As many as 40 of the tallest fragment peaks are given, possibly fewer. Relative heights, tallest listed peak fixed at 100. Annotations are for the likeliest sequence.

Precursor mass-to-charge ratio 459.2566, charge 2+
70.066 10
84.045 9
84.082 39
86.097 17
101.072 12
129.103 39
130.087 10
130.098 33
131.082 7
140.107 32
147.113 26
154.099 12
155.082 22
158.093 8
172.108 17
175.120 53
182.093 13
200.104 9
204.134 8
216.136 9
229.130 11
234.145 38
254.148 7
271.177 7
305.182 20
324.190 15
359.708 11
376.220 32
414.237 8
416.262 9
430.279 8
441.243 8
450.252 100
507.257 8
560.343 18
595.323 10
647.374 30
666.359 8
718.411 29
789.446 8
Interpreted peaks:
- y_1 +K, 147.113
- y_2 +S, 234.145
- y_3 +A, 305.182
- y_4 +A, 376.220
- y_5 +K[Propionyl], 560.343
- y_6 +S, 647.374
- y_6++, 324.190
- y_7 +A, 718.411
- y_7++, 359.708
- y_8 +A, 789.446
- b_2 +QA, 200.104
- y_1-H2O, 129.103
- y_1-NH3, 130.087
- y_2-H2O, 216.136
- b_2-H2O, 182.093
- b_6-H2O, 595.323
- b_7-H2O, 666.359
- a_1, 101.072
- a_2, 172.108
- precursor-H2O++, 450.252
- int. AASK[Propionyl], 414.237
- imm Q-NH3, 84.045
- imm K-NH3, 84.082
Top hit: QAASK[Propionyl]AASK [0.85]
Calculated mass: 916.4978 Da
Bonds covered: 8 of 8
Protein's organism: Homo sapiens
Observed mass: 916.499 Da
Order not shown by the fragments: none

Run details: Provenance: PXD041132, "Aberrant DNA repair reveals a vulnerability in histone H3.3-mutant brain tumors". Sample: Homo sapiens. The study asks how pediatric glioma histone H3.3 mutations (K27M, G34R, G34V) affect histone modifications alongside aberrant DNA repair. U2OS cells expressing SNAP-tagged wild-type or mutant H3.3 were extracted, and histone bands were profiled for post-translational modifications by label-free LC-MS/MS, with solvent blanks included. Total extracts run on SDS-PAGE; histone and SNAP-H3.3 bands excised, propionylated, trypsin digested, C8 StageTip cleaned; C18 nanoLC 50-min gradient, Q Exactive HF DDA top10. Recorded for this sample: strain: U2OS; material: cells (histone gel bands from total extract). Proteins were proteolysed with trypsin. Spectra were acquired by HCD fragmentation; the instrument was Q Exactive HF.